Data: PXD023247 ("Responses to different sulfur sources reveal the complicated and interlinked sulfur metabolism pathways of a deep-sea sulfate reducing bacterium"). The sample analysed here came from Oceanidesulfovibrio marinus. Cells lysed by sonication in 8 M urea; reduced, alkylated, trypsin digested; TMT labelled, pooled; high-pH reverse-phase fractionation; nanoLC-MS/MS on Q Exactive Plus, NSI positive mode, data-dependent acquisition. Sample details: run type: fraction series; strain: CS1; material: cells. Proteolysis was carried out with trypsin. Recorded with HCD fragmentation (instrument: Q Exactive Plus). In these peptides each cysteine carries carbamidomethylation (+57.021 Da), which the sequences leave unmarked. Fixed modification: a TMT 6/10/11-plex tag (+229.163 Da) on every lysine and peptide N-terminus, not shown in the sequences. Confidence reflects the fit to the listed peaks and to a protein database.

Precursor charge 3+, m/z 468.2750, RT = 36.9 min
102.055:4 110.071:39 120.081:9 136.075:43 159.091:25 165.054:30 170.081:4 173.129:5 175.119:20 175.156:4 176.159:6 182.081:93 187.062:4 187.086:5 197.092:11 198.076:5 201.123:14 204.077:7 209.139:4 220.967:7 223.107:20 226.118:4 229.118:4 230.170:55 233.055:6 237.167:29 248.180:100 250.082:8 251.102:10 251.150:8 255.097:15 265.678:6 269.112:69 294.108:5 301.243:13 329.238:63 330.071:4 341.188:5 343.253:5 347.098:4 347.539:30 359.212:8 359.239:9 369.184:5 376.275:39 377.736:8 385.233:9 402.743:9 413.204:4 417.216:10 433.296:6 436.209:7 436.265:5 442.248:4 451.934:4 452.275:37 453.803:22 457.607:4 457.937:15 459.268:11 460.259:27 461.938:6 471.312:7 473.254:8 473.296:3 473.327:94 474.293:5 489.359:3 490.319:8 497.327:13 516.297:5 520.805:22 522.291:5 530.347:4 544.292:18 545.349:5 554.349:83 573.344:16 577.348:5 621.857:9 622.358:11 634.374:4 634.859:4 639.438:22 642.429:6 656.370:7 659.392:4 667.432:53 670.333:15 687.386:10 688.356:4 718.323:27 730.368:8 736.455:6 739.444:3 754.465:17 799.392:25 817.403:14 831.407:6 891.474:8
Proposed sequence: DAGAWSIPK
How sure: 0.99
Not ruled out: none in contention
Formula: C59[13C]8H105N13[15N]2O17; Precursor error: +0.7 ppm; Matched intensity: 21%; Backbone bonds with an ion: 6 of 8; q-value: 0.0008; Measured neutral mass: 1401.803 Da; Residues the ladder does not order: D1-G3
Interpreted peaks:
473.33	y2
230.17	cleaved tag
376.28	y1
237.17	y2++
159.09	W immonium
799.39	b6-H2O
520.81	y8-H2O++
544.29	b4
817.40	b6
730.37	b5
473.25	b3
516.30	a4